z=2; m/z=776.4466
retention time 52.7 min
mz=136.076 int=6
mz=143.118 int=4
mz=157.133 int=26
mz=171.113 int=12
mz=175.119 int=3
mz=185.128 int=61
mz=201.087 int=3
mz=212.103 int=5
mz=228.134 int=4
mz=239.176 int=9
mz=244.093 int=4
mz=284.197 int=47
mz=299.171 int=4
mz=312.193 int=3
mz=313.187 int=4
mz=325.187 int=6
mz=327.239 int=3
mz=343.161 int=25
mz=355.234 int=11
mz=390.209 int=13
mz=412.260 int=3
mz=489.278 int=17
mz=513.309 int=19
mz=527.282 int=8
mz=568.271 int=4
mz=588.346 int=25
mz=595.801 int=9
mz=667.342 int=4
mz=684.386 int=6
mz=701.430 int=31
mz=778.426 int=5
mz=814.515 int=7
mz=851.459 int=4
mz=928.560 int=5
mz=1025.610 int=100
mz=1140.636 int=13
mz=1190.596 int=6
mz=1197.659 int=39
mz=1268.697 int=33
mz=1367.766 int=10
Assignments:
143.118,int VA-CO
157.133,a2+
171.113,int VA
175.119,y1+
185.128,b2+
212.103,int PN
228.134,int NI
244.093,int AGD
284.197,b3+
313.187,int VVN
325.187,int PNI
327.239,a4+
343.161,int VAGD
355.234,b4+
390.209,y3+
412.260,b5+
489.278,y4+
513.309,y9++
527.282,b6+
588.346,y5+
684.386,y13++
701.430,y6+
814.515,y7+
851.459,b9+
928.560,y8+
1025.610,y9+
1140.636,y10+
1197.659,y11+
1268.697,y12+
1367.766,y13+
Peptide: AIVAGDPNIIVVNTR
Estimated confidence: almost certain, 99%
Mods: none
Chemical formula: C68H118N20O21
Theoretical neutral mass: 1550.8780 Da
Error: +0.4 ppm
Share of listed intensity explained: 91%
Bonds covered: 12 of 14
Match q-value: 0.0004
Protein match: Phycobiliprotein ApcE (apcE, Q55544)
Location: 166-180
Organism: Synechocystis sp.
Cleavage: one end was not made by the enzyme

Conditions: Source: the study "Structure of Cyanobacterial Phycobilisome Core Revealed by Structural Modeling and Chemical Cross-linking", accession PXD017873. In terms of species, the sample is from Synechocystis sp. PCC 6803 substr. GT-S. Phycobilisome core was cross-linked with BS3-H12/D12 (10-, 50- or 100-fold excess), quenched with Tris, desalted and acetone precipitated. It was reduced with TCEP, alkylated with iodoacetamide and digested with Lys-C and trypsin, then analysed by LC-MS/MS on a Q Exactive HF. Sample conditions: treatment: BS3 chemical cross-linking. Peptides were generated by digestion with trypsin. Source instrument: Q Exactive HF.